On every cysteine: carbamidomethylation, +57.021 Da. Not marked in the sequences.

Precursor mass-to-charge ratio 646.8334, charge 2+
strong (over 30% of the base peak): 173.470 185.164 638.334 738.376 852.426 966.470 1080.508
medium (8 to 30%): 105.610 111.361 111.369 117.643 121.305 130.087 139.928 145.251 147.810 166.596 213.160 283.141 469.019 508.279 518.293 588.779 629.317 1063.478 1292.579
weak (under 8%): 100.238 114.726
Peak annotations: 518.293 (y4), 738.376 (y6), 852.426 (y7), 966.470 (y8), 1080.508 (y9), 213.160 (b2), 1063.478 (y9-NH3), 588.779 (y10-NH3^2+), 185.164 (a2)
ID: VINNNGYTIER, probability 99%
Mods: none
Chemical formula: C55H89N17O19
Mass error: +0.1 ppm
Share of listed intensity explained: 48%
Backbone bonds with an ion: 5 of 10
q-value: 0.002
Measured neutral mass: 1291.652 Da
Stretches of unproven order: V1-I2, G6-Y7, T8-R11

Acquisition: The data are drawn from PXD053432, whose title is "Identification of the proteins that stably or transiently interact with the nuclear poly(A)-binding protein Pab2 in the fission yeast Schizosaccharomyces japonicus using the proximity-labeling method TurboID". The origin of the sample is Schizosaccharomyces japonicus. Recorded for this sample: material: vegetative cells; genotype: Pab2-TurboID fusion; treatment: bait: Pab2-TurboID proximity labeling; extract: streptavidin enrichment of biotinylated proteins. The proteins had been digested by trypsin. Precursors were fragmented using HCD; instrument: Orbitrap Fusion.